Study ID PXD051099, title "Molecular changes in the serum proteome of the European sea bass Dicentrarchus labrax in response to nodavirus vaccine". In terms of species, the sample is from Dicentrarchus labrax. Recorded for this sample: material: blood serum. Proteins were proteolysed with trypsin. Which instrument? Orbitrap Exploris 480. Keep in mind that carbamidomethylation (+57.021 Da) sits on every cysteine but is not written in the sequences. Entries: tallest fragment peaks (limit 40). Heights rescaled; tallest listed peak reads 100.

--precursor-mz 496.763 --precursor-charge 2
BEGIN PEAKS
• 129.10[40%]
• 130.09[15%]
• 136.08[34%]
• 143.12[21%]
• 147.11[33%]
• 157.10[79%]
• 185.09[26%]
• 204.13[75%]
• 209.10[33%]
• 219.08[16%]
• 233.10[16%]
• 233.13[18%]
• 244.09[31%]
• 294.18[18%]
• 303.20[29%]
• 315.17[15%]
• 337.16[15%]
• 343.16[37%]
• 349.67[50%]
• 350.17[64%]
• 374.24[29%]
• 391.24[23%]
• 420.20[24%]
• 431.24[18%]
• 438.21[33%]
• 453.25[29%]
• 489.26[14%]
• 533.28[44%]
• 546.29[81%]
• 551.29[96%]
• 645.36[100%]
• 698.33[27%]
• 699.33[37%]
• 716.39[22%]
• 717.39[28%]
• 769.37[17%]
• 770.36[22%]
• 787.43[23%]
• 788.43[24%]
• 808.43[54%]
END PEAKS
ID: SPYTIHFK
How sure: 0.99
Not ruled out: none close
Modifications: none | Formula: C48H69N11O12 | Monoisotopic mass: 991.5127 Da | Cleavages seen: 5 of 7 | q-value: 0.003 | Protein: Complement component c3-1 (C3, F8R8R0) | Residues: 355-362 | Taxon: Dicentrarchus labrax | Cleavage: one end was not made by the enzyme
Peak labels: 129.10 (y1-H2O) | 130.09 (y1-NH3) | 136.08 (Y immonium) | 147.11 (y1) | 157.10 (a2) | 185.09 (b2) | 294.18 (y2) | 431.24 (y3) | 453.25 (y7 2+) | 808.43 (y6)